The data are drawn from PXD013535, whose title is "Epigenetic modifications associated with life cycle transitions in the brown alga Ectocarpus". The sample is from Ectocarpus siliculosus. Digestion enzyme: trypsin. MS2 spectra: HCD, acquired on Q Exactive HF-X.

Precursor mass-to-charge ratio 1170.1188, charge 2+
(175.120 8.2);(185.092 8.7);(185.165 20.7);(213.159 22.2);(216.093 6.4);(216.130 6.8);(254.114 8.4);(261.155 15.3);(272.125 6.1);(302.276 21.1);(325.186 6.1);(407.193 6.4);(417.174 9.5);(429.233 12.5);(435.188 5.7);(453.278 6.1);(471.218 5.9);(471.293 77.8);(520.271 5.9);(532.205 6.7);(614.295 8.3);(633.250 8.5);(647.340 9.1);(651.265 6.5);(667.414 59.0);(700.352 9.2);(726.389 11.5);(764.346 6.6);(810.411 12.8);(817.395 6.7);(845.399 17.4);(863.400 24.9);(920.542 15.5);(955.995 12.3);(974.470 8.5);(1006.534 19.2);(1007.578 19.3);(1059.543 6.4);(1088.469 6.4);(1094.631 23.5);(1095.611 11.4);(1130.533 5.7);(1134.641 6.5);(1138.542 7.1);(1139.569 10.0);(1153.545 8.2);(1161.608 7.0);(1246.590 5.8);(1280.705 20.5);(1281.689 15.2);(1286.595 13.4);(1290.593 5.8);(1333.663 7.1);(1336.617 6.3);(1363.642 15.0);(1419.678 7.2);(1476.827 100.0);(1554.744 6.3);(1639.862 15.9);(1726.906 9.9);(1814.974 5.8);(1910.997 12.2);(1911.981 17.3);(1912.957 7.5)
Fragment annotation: 261.155 [y2]; 471.293 [y4]; 667.414 [y6]; 920.542 [y9]; 1007.578 [y10]; 1094.631 [y11]; 1280.705 [y12]; 1476.827 [y14]; 1639.862 [y15]; 1726.906 [y16]; 1910.997 [y18]; 955.995 [y18(2+)]; 213.159 [b2]; 429.233 [b4]; 700.352 [b7]; 863.400 [b8]; 1059.543 [b10]; 1419.678 [b13]; 453.278 [y4-H2O]; 845.399 [b8-H2O]; 185.165 [a2]; 1161.608 [precursor-NH3(2+)]; 185.092 [internal-PS]; 254.114 [internal-PSS-H2O]; 272.125 [internal-PSS]; 325.186 [internal-PLN]; 435.188 [internal-PSSY]; 614.295 [internal-PVWSSG]
Best hit: LVTDPSSYPVWSSGPVPVPLNK (almost certain)
Calculated monoisotopic mass: 2338.2209 Da | Mass error: +0.9 ppm | Organism: Ectocarpus siliculosus | Measured neutral mass: 2338.223 Da | Residues the ladder does not order: L1-V2, T3-D4, P5-S6, P9-V10, G14-V16, P17-V18, P19-L20, N21-K22